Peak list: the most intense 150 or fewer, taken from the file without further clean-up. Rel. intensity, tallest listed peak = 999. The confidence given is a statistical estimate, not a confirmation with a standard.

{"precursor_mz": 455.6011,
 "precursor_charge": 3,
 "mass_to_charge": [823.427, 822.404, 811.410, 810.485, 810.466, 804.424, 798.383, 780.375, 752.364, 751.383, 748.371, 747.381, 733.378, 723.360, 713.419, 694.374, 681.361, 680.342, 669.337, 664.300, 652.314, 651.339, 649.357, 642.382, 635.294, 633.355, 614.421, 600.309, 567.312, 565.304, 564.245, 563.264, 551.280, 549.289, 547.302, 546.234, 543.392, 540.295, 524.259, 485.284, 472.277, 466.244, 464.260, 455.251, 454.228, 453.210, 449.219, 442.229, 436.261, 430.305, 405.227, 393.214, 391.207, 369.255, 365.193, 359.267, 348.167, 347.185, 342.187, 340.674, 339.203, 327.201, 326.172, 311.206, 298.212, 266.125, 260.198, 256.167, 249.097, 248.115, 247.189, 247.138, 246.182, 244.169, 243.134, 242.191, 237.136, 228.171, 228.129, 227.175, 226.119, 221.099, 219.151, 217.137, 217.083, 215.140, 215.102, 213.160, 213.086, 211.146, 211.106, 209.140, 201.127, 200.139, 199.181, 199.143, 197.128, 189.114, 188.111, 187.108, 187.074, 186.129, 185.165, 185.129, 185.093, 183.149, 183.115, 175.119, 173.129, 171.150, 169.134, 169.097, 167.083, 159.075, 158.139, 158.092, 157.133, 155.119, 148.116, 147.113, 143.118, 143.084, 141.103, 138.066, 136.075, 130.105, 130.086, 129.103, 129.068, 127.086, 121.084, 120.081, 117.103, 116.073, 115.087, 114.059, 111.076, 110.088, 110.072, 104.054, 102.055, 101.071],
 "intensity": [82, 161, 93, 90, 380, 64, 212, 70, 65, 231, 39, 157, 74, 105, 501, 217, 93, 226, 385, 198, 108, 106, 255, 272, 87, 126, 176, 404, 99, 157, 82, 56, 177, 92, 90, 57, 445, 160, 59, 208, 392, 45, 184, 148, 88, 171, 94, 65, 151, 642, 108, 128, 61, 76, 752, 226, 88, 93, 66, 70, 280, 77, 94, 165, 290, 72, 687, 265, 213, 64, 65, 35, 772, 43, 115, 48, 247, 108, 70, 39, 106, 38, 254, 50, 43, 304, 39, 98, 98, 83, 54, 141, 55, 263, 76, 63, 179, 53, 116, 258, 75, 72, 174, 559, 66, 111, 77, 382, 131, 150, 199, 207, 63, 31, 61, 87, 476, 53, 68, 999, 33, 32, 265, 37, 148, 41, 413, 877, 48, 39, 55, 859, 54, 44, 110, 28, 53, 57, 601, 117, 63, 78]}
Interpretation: VQHVTDAALAIVK
Probability correct: 99%
Next best: none
Mods: none | Precursor error: -0.6 ppm | Explained intensity: 36% | Cleavages seen: 11 of 12 | Protein match: Acylglycerol kinase, mitochondrial (Agk, D3Z9L0) | Protein positions: 241-253 | Precursor neutral mass: 1363.781 Da | Order not fixed by the main ion series: Q2-H3
Fragment assignments: 101.071: immonium Q, 110.072: immonium H, 111.076: immonium H 13C, 129.103: y1-H2O, 130.086: y1-NH3, 130.105: y1-H2O 13C, 147.113: y1, 148.116: y1 13C, 200.139: a2, 211.106: b2-NH3, 228.171: y2-H2O, 246.182: y2, 256.167: internal AAL, 298.212: internal LAI, 327.201: internal AALA, 340.674: b6 2+, 347.185: b3-H2O, 348.167: b3-NH3, 359.267: y3, 365.193: b3, 430.305: y4, 453.210: internal HVTD, 464.260: b4, 466.244: internal QHVT, 543.392: y5, 547.302: b5-H2O, 565.304: b5, 614.421: y6, 633.355: y12 2+, 680.342: b6, 733.378: b7-H2O, 751.383: b7, 822.404: b8

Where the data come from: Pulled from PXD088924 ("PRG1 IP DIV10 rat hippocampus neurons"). The sample derives from Rattus norvegicus. Sample details: material: primary hippocampal neurons, immunoprecipitate; time: 10 days in vitro. Protease: trypsin. Note that the instrument was Q Exactive HF-X. The software merged each recognised isotope cluster into one peak at charge 1.